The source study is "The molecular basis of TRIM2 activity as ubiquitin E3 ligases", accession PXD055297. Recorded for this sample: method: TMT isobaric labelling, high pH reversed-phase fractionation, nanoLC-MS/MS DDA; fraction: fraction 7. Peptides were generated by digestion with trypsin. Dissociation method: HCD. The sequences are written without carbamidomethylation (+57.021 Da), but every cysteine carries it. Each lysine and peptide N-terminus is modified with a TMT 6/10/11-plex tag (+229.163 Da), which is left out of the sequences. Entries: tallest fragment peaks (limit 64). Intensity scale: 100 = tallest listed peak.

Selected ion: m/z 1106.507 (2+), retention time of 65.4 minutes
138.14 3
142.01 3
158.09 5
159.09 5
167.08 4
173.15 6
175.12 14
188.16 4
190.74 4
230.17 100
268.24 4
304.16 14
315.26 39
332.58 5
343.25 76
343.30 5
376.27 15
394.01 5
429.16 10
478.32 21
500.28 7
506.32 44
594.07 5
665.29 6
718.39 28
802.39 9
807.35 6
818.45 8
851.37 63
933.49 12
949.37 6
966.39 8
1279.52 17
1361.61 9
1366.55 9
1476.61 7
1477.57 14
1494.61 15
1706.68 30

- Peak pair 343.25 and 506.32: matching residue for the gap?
  The interval measures 163.07 and matches tyrosine (Y), residue mass 163.06.

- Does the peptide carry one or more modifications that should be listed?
  Modifications to report: none.

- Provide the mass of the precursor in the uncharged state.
  The value is 2210.999 Da, the product of (m/z − 1.00728) and 2.

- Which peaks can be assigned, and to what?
  y1 = 175.12; y2 = 304.16; y5 = 665.29; y6 = 851.37; y7 = 966.39; y10 = 1279.52; y11 = 1366.55; y12 = 1494.61; y14 = 1706.68; b1 = 343.25; b2 = 506.32; b4 = 718.39; b6 = 933.49; y1-NH3 = 158.09; y7-NH3 = 949.37; y12-H2O = 1476.61; y12-NH3 = 1477.57; a1 = 315.26; a2 = 478.32; PSED internal = 429.16; Imm-W = 159.09; whole tag = 230.17

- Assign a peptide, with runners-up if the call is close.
  LYPDQSPSEDWTMEER
Probability: 0.99